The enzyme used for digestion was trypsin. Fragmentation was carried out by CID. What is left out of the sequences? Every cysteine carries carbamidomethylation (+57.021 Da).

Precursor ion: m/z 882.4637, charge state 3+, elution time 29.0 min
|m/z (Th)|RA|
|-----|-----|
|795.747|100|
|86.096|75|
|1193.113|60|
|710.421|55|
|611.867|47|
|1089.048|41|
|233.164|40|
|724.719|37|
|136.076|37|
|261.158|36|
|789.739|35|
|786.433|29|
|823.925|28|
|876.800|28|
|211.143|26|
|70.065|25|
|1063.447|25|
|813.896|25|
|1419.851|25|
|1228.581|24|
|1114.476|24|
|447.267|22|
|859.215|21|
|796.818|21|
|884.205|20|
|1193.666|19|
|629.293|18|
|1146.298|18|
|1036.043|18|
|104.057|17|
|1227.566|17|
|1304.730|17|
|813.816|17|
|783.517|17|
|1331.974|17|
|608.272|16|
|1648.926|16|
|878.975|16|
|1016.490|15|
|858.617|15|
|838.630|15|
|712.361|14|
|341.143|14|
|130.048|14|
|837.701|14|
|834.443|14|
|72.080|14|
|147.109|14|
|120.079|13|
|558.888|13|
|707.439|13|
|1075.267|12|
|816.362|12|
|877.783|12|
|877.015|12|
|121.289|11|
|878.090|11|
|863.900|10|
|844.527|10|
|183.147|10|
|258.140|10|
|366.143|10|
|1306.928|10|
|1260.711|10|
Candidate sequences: no confident match